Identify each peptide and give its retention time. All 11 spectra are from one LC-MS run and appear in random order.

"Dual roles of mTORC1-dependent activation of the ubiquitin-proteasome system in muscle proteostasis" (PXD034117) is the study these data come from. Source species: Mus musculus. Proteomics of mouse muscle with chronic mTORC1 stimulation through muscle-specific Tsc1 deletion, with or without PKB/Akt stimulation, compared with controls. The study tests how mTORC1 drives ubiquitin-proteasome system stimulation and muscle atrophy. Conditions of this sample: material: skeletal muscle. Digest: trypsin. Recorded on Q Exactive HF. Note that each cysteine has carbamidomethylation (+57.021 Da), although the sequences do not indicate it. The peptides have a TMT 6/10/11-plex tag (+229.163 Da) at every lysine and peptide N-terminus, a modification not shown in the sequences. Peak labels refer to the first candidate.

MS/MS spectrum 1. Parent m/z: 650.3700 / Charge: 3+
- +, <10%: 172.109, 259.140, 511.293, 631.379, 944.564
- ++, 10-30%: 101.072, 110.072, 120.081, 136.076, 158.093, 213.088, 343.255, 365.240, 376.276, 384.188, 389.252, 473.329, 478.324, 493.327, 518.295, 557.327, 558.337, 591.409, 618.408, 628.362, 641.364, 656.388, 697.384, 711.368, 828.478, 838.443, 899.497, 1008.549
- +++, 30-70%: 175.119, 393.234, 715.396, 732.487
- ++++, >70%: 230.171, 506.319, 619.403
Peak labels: 230.171 intact tag, 175.119 y1, 715.396 b5, 389.252 y3, 697.384 b5-H2O, 828.478 b6, 838.443 y7, 557.327 b3, 1008.549 y9, 101.072 Q immonium, 136.076 Y immonium, 628.362 b4, 158.093 y1-NH3
Best match: VNNASLIGLGYTQTLR
Reliability: probable
Elution time: 64.9 minutes

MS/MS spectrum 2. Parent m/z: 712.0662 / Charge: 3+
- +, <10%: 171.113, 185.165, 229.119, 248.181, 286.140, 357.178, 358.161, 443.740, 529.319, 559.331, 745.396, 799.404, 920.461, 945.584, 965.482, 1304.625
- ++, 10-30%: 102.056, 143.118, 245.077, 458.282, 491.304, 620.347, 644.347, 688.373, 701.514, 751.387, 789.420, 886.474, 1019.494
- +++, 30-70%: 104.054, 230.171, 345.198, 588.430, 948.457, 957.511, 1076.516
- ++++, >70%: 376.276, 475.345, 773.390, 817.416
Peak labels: 376.276 y1, 817.416 b5, 475.345 y2, 588.430 y3, 230.171 intact tag, 345.198 b1, 1076.516 b8, 948.457 b6, 104.054 M immonium, 688.373 b4, 245.077 DE internal, 1019.494 b7, 458.282 b2, 102.056 E immonium, 701.514 y4, 789.420 a5, 143.118 GL-CO internal, 559.331 b3, 286.140 GLD internal, 920.461 a6, 171.113 GL internal, 1304.625 b10, 229.119 LD internal, 357.178 AGLD internal, 799.404 b5-H2O, 358.161 LDE internal, 945.584 y6
Best match: N(+0.98)LTEEMAGLDEIIVK
Reliability: secure
Elution time: 90.5 minutes

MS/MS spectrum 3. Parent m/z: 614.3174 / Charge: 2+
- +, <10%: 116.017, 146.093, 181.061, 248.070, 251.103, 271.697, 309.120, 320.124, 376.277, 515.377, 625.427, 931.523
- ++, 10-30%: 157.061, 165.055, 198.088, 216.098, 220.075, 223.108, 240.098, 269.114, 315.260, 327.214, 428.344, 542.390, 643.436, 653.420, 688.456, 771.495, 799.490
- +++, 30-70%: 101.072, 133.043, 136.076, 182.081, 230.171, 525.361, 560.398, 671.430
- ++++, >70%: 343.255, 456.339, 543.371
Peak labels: 456.339 b2, 343.255 b1, 543.371 b3, 230.171 intact tag, 671.430 b4, 182.081 y1, 525.361 b3-H2O, 101.072 Q immonium, 136.076 Y immonium, 133.043 C(cam) immonium, 315.260 a1, 643.436 a4, 269.114 y2, 799.490 b5, 653.420 b4-H2O, 220.075 CS-CO internal, 198.088 SQ-H2O internal, 428.344 a2, 216.098 SQ internal, 771.495 a5, 515.377 a3, 248.070 CS internal, 251.103 y2-H2O
Best match: LLSQQCSY
Reliability: secure
Elution time: 51.9 minutes

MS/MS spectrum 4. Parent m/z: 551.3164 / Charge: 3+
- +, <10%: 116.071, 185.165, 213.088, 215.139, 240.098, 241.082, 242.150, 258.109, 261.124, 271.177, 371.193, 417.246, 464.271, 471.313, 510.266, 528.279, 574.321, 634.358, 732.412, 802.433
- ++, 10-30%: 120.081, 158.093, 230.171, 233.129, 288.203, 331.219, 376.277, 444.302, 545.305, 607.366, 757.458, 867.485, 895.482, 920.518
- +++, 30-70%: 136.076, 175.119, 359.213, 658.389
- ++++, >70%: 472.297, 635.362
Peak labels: 635.362 b3, 472.297 b2, 359.213 b1, 136.076 Y immonium, 658.389 y5, 175.119 y1, 230.171 intact tag, 545.305 y4, 288.203 y2, 757.458 y6, 607.366 a3, 444.302 a2, 233.129 YP-CO internal, 895.482 b5, 158.093 y1-NH3, 331.219 a1, 867.485 a5, 920.518 y7, 242.150 IQ internal, 417.246 y3, 528.279 y4-NH3, 371.193 IQE internal, 261.124 YP internal, 732.412 b4, 258.109 QE internal, 271.177 y2-NH3, 240.098 QE-H2O internal
Best match: EIYPYVIQELR
Reliability: secure
Elution time: 76.1 minutes

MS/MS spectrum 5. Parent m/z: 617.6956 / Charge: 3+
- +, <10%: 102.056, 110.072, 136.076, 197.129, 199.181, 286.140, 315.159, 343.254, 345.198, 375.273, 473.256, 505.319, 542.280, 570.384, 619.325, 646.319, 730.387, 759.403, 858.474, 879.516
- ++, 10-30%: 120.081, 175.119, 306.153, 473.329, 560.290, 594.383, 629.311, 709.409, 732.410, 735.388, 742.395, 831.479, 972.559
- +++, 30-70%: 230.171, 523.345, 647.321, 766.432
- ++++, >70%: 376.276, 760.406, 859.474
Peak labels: 760.406 b5, 376.276 y1, 859.474 b6, 230.171 intact tag, 647.321 b4, 523.345 y2, 766.432 y5, 594.383 y3, 629.311 b4-H2O, 732.410 a5, 120.081 F immonium, 972.559 b7, 742.395 b5-H2O, 709.409 y4, 560.290 b3, 831.479 a6, 345.198 b1, 879.516 y6, 619.325 a4, 473.256 b2, 286.140 IGD internal, 542.280 b3-H2O
Best match: N(+0.98)QSSLVLIGDAFK
Reliability: secure
Elution time: 81.1 minutes

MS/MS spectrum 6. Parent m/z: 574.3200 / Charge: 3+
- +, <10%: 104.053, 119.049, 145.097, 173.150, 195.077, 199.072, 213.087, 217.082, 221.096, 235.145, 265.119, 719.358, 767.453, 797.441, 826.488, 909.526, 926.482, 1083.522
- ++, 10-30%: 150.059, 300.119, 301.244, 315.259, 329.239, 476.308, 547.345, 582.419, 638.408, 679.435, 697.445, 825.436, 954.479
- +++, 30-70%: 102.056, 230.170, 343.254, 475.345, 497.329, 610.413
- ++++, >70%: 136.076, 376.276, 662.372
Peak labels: 136.076 Y immonium, 662.372 b4, 376.276 y1, 230.170 intact tag, 475.345 y2, 102.056 E immonium, 329.239 b1, 825.436 b5, 476.308 b2, 638.408 y3, 954.479 b6, 547.345 b3, 301.244 a1, 797.441 a5, 1083.522 b7, 767.453 y4, 926.482 a6
Best match: VFADYEEYVK
Reliability: probable
Elution time: 66.6 minutes

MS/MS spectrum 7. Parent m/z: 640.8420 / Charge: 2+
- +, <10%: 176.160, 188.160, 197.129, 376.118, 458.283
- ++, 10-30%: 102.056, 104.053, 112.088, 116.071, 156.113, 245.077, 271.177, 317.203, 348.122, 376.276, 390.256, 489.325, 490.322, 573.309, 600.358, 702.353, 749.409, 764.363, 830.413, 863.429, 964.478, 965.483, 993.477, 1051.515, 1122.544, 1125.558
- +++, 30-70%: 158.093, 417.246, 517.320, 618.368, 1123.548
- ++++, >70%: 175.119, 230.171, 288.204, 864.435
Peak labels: 175.119 y1, 230.171 intact tag, 288.204 y2, 864.435 b6, 417.246 y3, 618.368 b4, 517.320 b3, 158.093 y1-NH3, 317.203 b1, 993.477 b7, 271.177 y2-NH3, 102.056 E immonium, 245.077 DE internal, 489.325 a3, 348.122 TMD internal, 104.053 M immonium, 965.483 a7, 390.256 a2, 863.429 y7, 749.409 b5, 112.088 R-NH3 immonium, 600.358 b4-H2O, 964.478 y8, 764.363 y6, 376.118 MDE internal
Best match: STVTMDELR
Reliability: secure
Elution time: 40.2 minutes

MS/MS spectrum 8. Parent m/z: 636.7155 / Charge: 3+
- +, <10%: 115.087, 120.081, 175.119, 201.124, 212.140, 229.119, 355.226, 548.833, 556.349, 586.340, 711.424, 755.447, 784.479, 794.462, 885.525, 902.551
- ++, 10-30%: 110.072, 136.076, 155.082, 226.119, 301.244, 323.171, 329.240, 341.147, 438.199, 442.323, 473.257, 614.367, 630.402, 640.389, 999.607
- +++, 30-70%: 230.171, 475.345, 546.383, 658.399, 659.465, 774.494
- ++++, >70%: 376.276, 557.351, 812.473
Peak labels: 557.351 b3, 812.473 b6, 376.276 y1, 230.171 intact tag, 658.399 b4, 546.383 y3, 659.465 y4, 475.345 y2, 774.494 y5, 329.240 b1, 640.389 b4-H2O, 438.199 PPQN(+0.98) internal, 442.323 b2, 155.082 PG internal, 301.244 a1, 226.119 PQ internal, 999.607 y7, 341.147 PQN(+0.98) internal, 630.402 a4, 323.171 PPQ internal, 784.479 a6, 755.447 b5, 885.525 y6-NH3, 229.119 LD internal, 794.462 b6-H2O, 902.551 y6, 201.124 LD-CO internal, 548.833 y8++
Best match: VLDTPGPPQN(+0.98)LAVK
Reliability: secure
Elution time: 63.1 minutes

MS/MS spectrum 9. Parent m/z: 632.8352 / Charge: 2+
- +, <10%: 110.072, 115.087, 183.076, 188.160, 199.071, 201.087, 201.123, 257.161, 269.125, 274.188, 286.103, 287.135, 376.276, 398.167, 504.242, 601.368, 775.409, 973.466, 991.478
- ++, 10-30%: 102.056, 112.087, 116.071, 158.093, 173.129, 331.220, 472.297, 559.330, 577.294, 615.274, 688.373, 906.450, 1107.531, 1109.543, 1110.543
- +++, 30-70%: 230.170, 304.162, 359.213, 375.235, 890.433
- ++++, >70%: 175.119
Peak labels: 175.119 y1, 230.170 intact tag, 375.235 y3, 890.433 b6, 359.213 b1, 158.093 y1-NH3, 331.220 a1, 102.056 E immonium, 688.373 b4, 472.297 b2, 559.330 b3, 173.129 LS-CO internal, 577.294 y5, 906.450 y8, 112.087 R-NH3 immonium, 274.188 y2, 775.409 b5, 973.466 b7-H2O, 991.478 b7, 201.123 LS internal, 257.161 y2-NH3
Best match: ELSESN(+0.98)TVR
Reliability: secure
Elution time: 24.9 minutes

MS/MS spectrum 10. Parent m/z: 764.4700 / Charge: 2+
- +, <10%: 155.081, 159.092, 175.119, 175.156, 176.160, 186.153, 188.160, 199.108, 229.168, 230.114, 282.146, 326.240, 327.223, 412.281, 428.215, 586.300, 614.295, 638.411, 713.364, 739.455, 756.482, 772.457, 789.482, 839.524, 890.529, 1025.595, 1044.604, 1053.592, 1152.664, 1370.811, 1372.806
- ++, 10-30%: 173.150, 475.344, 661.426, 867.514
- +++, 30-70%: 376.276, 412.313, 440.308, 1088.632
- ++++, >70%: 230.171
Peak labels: 230.171 intact tag, 412.313 a2, 440.308 b2, 1088.632 y7, 376.276 y1, 661.426 y3, 475.344 y2, 867.514 b6, 428.215 PTTQ internal, 327.223 b1, 789.482 y4, 890.529 y5, 230.114 TQ internal, 614.295 PTTQW internal, 1053.592 b7, 159.092 W immonium, 739.455 b5, 713.364 PTTQWV internal, 772.457 y4-NH3, 638.411 b4, 839.524 a6, 199.108 PT internal, 1025.595 a7, 1152.664 b8
Best match: PIPTTQWVK
Reliability: secure
Elution time: 57.9 minutes

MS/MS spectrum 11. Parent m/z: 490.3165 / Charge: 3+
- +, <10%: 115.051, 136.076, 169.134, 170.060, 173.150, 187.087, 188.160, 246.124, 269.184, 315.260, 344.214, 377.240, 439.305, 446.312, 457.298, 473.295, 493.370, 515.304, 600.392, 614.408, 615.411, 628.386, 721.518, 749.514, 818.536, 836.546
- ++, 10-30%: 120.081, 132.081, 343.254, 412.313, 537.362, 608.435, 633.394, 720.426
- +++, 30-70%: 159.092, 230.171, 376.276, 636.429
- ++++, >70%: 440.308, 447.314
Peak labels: 440.308 b2, 447.314 y2, 230.171 intact tag, 636.429 b4, 159.092 W immonium, 376.276 y1, 608.435 a4, 412.313 a2, 720.426 y4, 633.394 y3, 537.362 b3, 818.536 b6-H2O, 749.514 b5, 836.546 b6, 721.518 a5
Best match: PLPVISWAK
Reliability: secure
Elution time: 78.7 minutes